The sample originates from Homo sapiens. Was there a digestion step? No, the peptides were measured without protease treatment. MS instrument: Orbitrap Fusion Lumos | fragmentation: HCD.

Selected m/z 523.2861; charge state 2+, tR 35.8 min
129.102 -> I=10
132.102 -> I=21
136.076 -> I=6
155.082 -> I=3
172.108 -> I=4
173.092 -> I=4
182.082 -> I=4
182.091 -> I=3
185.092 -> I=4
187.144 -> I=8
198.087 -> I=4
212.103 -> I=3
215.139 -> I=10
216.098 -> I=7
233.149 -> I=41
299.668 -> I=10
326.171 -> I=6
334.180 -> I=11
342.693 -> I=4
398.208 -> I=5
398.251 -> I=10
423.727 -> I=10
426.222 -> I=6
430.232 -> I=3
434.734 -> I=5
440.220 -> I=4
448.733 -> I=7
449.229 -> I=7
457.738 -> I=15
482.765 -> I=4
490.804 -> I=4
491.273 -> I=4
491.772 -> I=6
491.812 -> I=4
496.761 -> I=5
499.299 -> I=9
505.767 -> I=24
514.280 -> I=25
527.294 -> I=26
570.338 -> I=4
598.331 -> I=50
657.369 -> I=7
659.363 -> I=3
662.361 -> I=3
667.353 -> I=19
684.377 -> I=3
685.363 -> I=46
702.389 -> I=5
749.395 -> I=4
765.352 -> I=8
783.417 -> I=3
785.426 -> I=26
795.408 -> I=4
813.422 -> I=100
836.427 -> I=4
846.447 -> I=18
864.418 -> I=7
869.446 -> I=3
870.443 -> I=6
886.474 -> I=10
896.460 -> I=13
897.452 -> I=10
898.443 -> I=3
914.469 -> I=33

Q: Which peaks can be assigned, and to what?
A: 132.102 y1+, 233.149 y2+, 398.251 b3+, 527.294 b4+, 598.331 b5+, 299.668 b5++, 685.363 b6+, 813.422 b7+, 914.469 b8+, 457.738 b8++, 215.139 y2-H2O+, 430.232 y4-H2O+, 667.353 b6-H2O+, 334.180 b6-H2O++, 795.408 b7-H2O+, 398.208 b7-H2O++, 896.460 b8-H2O+, 448.733 b8-H2O++, 449.229 b8-NH3++, 499.299 a4+, 570.338 a5+, 657.369 a6+, 785.426 a7+, 886.474 a8+, 514.280 parent-H2O++, 198.087 internal-SQ-H2O, 216.098 internal-SQ

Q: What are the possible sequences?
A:
#1 RLQEASQTI (99%)

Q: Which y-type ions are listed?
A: y1 and y2.

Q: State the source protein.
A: Protein-lysine N-methyltransferase SMYD4 (SMYD4, Q8IYR2), residues 158 to 166.

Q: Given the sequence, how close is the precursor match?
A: theoretical_mz=523.2855; error=+1.2 ppm.